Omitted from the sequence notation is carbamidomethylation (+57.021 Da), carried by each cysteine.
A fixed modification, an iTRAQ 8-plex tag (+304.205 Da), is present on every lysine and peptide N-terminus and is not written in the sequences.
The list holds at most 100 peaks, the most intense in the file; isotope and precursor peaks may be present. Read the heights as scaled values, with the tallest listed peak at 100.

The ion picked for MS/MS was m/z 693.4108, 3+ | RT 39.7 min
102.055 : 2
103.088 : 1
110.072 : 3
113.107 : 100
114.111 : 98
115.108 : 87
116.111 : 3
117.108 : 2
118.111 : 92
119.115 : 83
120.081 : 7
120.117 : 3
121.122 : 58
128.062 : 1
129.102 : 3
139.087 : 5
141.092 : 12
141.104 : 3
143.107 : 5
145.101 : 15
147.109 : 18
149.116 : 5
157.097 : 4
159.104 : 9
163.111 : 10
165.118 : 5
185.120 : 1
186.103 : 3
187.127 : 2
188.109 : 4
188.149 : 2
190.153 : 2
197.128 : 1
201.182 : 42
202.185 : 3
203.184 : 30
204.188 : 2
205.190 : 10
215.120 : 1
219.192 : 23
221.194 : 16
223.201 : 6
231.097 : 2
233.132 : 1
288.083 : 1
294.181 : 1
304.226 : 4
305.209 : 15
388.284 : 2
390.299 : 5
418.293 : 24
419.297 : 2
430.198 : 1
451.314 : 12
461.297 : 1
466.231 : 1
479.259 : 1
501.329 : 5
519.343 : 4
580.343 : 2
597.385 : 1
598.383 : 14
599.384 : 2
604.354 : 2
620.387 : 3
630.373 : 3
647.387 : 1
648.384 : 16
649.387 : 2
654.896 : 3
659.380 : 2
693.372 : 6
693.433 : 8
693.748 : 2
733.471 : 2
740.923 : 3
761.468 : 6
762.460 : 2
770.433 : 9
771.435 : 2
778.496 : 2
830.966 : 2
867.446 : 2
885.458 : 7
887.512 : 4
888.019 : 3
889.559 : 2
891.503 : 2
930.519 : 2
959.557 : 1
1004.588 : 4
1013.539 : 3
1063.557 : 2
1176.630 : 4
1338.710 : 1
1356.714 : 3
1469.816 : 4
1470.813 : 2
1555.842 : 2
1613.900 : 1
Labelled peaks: 102.055: E immonium, 113.107: reporter, 114.111: reporter, 115.108: reporter, 116.111: reporter, 117.108: reporter, 118.111: reporter, 119.115: reporter, 120.117: reporter, 121.122: reporter, 288.083: int. DGD, 305.209: intact tag, 390.299: a1, 418.293: b1, 419.297: b1+i, 451.314: y1, 501.329: b2-H2O, 519.343: b2, 597.385: b5^2, 598.383: y2, 599.384: y2+i, 620.387: a3, 630.373: b3-H2O, 648.384: b3, 649.387: b3+i, 654.896: b6^2, 659.380: y6^2, 733.471: a4, 740.923: b8^2, 761.468: b4, 770.433: y4, 771.435: y4+i, 830.966: y9^2, 867.446: y5-H2O, 885.458: y5
Putative IDs:
1. ITEIKDGDFK (confident)
Molecular formula: C73[13C]21H156N21[15N]3O27
Precursor error: -3.9 ppm
Intensity explained: 67%
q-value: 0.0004
Measured neutral mass: 2077.211 Da
Order taken from the database: G7-D8

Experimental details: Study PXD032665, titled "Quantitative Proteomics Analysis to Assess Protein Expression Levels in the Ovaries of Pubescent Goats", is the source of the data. Taxon: Capra hircus. Sample conditions: strain: Anhui white goat; material: ovary; itraq mix: prepubertal and pubertal ovaries. Proteolytic enzyme: trypsin. The measurements were made on Q Exactive HF.